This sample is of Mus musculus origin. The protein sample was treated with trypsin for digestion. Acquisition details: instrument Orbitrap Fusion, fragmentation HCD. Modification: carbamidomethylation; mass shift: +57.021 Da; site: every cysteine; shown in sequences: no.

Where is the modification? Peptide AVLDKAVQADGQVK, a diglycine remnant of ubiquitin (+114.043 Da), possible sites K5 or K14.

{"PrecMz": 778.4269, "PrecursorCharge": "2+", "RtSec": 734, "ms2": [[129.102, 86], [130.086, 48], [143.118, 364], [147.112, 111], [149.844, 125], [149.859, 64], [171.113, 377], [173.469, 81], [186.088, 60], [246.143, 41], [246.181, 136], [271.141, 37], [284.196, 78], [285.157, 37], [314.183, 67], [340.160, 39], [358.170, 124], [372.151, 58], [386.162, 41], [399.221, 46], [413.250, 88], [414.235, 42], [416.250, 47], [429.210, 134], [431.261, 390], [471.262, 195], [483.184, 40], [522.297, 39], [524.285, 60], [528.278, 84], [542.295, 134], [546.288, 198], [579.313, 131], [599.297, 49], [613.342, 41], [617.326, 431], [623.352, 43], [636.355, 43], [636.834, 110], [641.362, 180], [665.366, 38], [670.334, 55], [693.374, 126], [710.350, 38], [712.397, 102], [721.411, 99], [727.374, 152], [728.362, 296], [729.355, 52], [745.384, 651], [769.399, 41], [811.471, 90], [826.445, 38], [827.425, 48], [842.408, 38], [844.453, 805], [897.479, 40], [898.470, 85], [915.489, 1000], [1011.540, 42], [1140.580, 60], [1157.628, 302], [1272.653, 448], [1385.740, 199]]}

Fits K5, not K14: y7 at 745.384, y8 at 844.453 and y9 at 915.489. It sits on K5: AVLDK[GG]AVQADGQVK.

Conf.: 0.99
Assignments: 129.10 -> y1-H2O, 130.09 -> y1-NH3, 143.12 -> a2, 147.11 -> y1, 171.11 -> b2, 186.09 -> internal-GQ, 246.18 -> y2, 284.20 -> b3, 285.16 -> internal-GQV, 314.18 -> internal-K[GG]A, 358.17 -> internal-DK[GG], 372.15 -> internal-QADG, 399.22 -> b4, 413.25 -> y4-H2O, 414.24 -> y4-NH3, 429.21 -> internal-DK[GG]A, 431.26 -> y4, 528.28 -> y5-H2O, 542.30 -> internal-LDK[GG]A, 546.29 -> y5, 579.31 -> y10++, 617.33 -> y6, 623.35 -> b5-H2O, 636.83 -> y11++, 641.36 -> b5, 693.37 -> y12++, 712.40 -> b6, 727.37 -> y7-H2O, 728.36 -> y7-NH3, 745.38 -> y7, 811.47 -> b7, 826.45 -> y8-H2O, 827.43 -> y8-NH3, 844.45 -> y8, 897.48 -> y9-H2O, 898.47 -> y9-NH3, 915.49 -> y9, 1157.63 -> y10, 1272.65 -> y11, 1385.74 -> y12